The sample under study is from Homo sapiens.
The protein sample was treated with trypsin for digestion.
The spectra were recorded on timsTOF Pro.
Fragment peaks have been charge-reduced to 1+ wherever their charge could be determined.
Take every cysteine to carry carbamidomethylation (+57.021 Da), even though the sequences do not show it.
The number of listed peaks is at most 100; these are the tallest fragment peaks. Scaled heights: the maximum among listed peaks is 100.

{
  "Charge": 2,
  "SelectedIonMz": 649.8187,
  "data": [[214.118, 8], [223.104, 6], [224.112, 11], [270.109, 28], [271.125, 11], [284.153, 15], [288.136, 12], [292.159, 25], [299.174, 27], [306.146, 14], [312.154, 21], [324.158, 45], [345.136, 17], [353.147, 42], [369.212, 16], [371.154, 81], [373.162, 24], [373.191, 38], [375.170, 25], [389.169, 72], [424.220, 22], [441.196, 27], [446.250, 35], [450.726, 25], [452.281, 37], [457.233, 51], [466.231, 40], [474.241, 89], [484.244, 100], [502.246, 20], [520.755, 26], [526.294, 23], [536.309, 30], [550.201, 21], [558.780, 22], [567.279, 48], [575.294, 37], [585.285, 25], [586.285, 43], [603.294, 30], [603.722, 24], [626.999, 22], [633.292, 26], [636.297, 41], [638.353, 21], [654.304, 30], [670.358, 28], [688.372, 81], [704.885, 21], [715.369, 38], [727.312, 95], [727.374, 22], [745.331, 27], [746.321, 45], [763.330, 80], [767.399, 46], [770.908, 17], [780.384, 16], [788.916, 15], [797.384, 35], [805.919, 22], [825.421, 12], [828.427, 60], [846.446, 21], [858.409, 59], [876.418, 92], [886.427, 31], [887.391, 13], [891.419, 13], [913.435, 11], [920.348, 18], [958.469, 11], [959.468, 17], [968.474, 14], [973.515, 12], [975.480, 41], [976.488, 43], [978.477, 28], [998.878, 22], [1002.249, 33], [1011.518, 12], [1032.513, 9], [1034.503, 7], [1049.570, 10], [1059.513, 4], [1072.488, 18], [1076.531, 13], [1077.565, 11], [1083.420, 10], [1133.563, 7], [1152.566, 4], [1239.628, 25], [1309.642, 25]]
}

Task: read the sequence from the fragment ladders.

Given a precursor m/z of 649.8187 and a charge of 2+, the neutral mass equals 1297.623 Da.

y ions, from the C-terminus, starting at water plus a proton (19.018):
y2 223.104: +204.086 = a gap (could be F + G, in either order)
y3 324.158: +101.054 = T
y5 536.309: +212.151 = a gap (could be L/I + V, in either order)
y7 797.384: +261.075 = a gap (could be C(+57.02) + T, or M(+15.99) + N, in either order)
y9 1011.518: +214.134 = a gap (could be L/I + T, in either order)
Interval from the last y ion to the full peptide (MH+): 287.11 = a gap (could be T + W, in either order)

In the b series, reading runs from the N-terminus and begins at a proton (1.007):
b? 389.169: +388.162 = a gap of unknown composition
b? 502.246: +113.077 = L/I
b? 603.294: +101.048 = T
b? 763.330: +160.036 = C(+57.02)
b? 876.418: +113.088 = L/I
b? 975.480: +99.062 = V
b? 1076.531: +101.051 = T
b? 1133.563: +57.032 = G
Between the last b ion and the whole peptide (MH+ - H2O): 147.06 = F

Between the cleavages of b 389.169 and y 1011.518, by the precursor mass: 101.05 = T

That gives (287.11 Da)TLTCLVTGF; these steps do not settle the rest. Each L may be isoleucine.

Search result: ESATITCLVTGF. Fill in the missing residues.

The gap of 287.11 is ESA, calculated 287.112.
Total: 1297.622 Da calculated, 1297.623 Da from the precursor.

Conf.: 99%
Peak identities:
mz,ion
223.104,y2
270.109,b3-H2O
306.146,y3-H2O
324.158,y3
371.154,b4-H2O
373.191,int CLV
375.170,int ITC
389.169,b4
474.241,int TCLV
484.244,b5-H2O
502.246,b5
536.309,y5
585.285,b6-H2O
603.294,b6
745.331,b7-H2O
763.330,b7
797.384,y7
858.409,b8-H2O
876.418,b8
975.480,b9
976.488,b9 isotope
1011.518,y9
1076.531,b10
1133.563,b11